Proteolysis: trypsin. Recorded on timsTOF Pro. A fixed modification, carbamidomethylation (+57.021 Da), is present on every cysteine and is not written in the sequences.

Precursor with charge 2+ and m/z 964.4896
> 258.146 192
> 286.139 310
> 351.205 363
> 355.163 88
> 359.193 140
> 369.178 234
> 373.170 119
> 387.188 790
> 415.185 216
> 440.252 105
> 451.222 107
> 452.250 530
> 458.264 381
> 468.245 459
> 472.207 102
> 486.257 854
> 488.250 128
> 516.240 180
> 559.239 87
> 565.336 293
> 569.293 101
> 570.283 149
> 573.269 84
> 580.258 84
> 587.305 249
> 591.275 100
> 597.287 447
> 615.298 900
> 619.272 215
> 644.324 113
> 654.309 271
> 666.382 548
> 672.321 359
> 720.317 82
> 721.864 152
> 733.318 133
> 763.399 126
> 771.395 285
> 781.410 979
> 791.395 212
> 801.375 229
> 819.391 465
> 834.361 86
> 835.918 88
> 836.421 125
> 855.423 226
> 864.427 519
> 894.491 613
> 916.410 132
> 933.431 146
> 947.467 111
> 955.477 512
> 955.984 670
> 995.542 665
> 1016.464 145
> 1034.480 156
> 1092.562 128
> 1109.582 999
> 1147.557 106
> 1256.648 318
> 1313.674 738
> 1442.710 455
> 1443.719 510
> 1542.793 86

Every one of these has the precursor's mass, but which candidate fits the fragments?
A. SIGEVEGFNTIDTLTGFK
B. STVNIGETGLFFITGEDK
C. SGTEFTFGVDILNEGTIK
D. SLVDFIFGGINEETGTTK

Option: A; peptide: SIGEVEGFNTIDTLTGFK. Ion types: b and y; matched: 24 for A, 0 for B, 0 for C and 1 for D.

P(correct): 0.99
Peak identities: {"b3": 258.146, "int. GEV": 286.139, "y3": 351.205, "a4": 359.193, "b4-18": 369.178, "b4": 387.188, "int. GEVE": 415.185, "y4": 452.250, "a5": 458.264, "b5-18": 468.245, "b5": 486.257, "y5": 565.336, "a6": 587.305, "b6-18": 597.287, "b6": 615.298, "a7": 644.324, "b7-18": 654.309, "y6": 666.382, "b7": 672.321, "y13^2": 721.864, "y7-18": 763.399, "y14^2": 771.395, "y7": 781.410, "a8": 791.395, "b8-18": 801.375, "b8": 819.391, "y15^2": 835.918, "y15^2 13C": 836.421, "y16-18^2": 855.423, "y16^2": 864.427, "y8": 894.491, "b9-17": 916.410, "b9": 933.431, "parent-18^2": 955.477, "parent-17^2": 955.984, "y9": 995.542, "b10-18": 1016.464, "b10": 1034.480, "y10-17": 1092.562, "y10": 1109.582, "b11": 1147.557, "y11": 1256.648, "y12": 1313.674, "y13": 1442.710, "y13 13C": 1443.719}